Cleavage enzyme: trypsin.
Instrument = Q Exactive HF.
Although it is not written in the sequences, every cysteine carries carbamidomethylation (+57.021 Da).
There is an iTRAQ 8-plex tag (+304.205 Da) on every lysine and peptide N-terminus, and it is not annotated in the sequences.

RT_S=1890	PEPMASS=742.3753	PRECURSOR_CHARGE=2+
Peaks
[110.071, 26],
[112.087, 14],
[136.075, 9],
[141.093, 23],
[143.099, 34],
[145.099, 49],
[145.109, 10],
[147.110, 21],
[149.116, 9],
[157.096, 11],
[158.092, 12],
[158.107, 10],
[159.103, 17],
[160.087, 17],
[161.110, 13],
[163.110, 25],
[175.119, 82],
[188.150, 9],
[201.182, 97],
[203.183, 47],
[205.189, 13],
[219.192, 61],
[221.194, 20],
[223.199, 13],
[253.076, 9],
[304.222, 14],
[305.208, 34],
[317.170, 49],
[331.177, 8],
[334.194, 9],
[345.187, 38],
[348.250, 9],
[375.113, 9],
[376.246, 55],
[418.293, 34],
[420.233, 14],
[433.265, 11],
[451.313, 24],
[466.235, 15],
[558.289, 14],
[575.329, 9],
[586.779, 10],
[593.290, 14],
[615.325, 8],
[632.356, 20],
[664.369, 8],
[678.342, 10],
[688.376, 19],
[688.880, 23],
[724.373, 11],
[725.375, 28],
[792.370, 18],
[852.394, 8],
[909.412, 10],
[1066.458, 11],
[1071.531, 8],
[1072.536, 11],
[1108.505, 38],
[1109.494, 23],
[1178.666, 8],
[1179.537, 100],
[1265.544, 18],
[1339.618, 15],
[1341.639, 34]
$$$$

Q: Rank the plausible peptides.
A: AGCVCGPGFVR, 99%

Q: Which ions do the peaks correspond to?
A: 112.087 -> R-NH3 immonium, 158.092 -> y1-NH3, 175.119 -> y1, 305.208 -> whole tag, 348.250 -> a1, 376.246 -> b1, 433.265 -> b2, 558.289 -> y5-NH3, 575.329 -> y5, 593.290 -> b3, 615.325 -> y6-NH3, 632.356 -> y6, 792.370 -> y7, 852.394 -> b5, 909.412 -> b6, 1108.505 -> y10

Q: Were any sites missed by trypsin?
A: None were missed.

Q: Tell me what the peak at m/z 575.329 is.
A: m/z 575.329 is labelled y5, which refers to the last 5 residues (PGFVR), charge 1+.

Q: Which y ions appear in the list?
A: y1, y5, y6, y7 and y10.

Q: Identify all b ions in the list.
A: b1, b2, b3, b5 and b6.